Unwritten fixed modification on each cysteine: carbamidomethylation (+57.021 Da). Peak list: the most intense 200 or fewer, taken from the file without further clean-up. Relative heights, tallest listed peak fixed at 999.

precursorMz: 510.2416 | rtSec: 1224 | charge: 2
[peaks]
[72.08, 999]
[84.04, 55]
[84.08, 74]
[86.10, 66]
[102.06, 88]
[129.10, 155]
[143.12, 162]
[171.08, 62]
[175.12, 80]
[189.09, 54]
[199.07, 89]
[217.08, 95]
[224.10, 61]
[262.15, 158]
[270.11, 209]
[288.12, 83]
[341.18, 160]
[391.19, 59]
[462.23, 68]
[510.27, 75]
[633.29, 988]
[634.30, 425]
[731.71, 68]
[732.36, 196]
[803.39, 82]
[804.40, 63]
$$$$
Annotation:
immonium E-18: 84.04
immonium K-17: 84.08
immonium E: 102.06
y1: 175.12
a2: 189.09
b2-18: 199.07
b2: 217.08
b3-18: 270.11
b3: 288.12
y6: 732.36
Assignment: TDAKNGEER (confidence 90%)
Monoisotopic mass: 1018.4680 Da; Precursor mass error: +0.7 ppm; Matched intensity: 22%; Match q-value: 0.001; Source protein: Leiomodin-1 (LMOD1, P29536); Protein positions: 96-104; Taxon: Homo sapiens

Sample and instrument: Sampled organism(s): Homo sapiens. Sample details: strain: M9-ENL1; material: cell lysate; extract: neutravidin pull-down with biotinylated micheliolide probe. Protease for the digest: trypsin. Instrument: Q Exactive Plus, HCD.